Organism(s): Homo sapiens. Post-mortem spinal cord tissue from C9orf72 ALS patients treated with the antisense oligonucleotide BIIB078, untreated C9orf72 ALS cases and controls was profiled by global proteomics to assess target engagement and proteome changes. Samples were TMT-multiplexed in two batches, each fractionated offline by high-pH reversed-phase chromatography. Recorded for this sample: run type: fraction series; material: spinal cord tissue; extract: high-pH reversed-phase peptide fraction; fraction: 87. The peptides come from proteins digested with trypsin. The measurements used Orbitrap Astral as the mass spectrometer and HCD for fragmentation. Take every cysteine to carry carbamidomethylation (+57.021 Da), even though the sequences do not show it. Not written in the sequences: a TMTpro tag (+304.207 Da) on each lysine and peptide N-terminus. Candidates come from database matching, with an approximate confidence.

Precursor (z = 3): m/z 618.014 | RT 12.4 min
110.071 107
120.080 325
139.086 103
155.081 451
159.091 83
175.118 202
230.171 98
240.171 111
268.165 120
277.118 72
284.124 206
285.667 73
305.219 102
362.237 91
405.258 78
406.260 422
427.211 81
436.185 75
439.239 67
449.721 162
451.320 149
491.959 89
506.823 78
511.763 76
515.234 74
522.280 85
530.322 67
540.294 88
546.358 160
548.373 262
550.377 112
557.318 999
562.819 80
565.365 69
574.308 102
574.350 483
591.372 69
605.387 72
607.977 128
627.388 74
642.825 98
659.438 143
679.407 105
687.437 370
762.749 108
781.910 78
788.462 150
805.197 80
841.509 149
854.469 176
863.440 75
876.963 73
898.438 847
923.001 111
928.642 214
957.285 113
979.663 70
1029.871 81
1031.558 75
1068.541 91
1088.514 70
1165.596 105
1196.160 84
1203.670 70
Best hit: TPALPGLPEDPWVR (confidence 0.99)
Calculated monoisotopic mass: 1851.0215 Da; Share of listed intensity explained: 49%; Bond coverage: 8 of 13; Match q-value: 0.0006; From protein: Plexin-B1 (PLXNB1, O43157); Location: 1339-1352; Residues the ladder does not order: P2-A3, P8-D10, P11-V13
Peak labels:
| m/z | ion |
|---|---|
| 155.08 | internal PG |
| 159.09 | Imm-W |
| 175.12 | y1 |
| 268.17 | internal LPG |
| 406.26 | b1 |
| 449.72 | y7++ |
| 540.29 | y4-NH3 |
| 546.36 | a3 |
| 557.32 | y4 |
| 574.35 | b3 |
| 659.44 | a4 |
| 687.44 | b4 |
| 841.51 | b6 |
| 898.44 | y7 |
| 1068.54 | y9 |
| 1165.60 | y10 |